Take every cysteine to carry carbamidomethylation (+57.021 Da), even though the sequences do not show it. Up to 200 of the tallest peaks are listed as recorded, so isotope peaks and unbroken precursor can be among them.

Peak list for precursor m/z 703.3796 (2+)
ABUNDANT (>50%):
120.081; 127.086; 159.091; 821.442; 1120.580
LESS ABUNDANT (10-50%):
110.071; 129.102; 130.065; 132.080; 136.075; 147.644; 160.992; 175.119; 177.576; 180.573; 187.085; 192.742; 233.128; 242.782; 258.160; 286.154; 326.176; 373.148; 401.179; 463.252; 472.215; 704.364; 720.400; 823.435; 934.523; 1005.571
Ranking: {"VWDAITGFLVER": "confident, 99%"}
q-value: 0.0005
Annotation: {"175.119": "y1", "720.400": "y6", "821.442": "y7", "934.523": "y8", "1005.571": "y9", "1120.580": "y10", "286.154": "b2", "401.179": "b3", "472.215": "b4", "258.160": "a2", "373.148": "int. WDA", "120.081": "imm(F)", "159.091": "imm(W)"}

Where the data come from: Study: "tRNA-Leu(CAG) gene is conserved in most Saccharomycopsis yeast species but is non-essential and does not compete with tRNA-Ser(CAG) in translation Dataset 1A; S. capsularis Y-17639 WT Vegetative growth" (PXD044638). Derived from Saccharomycopsis capsularis. The protease used was trypsin. The instrument used was Q Exactive. Processing: isotope clusters collapsed and converted to charge 1; other peaks left as measured.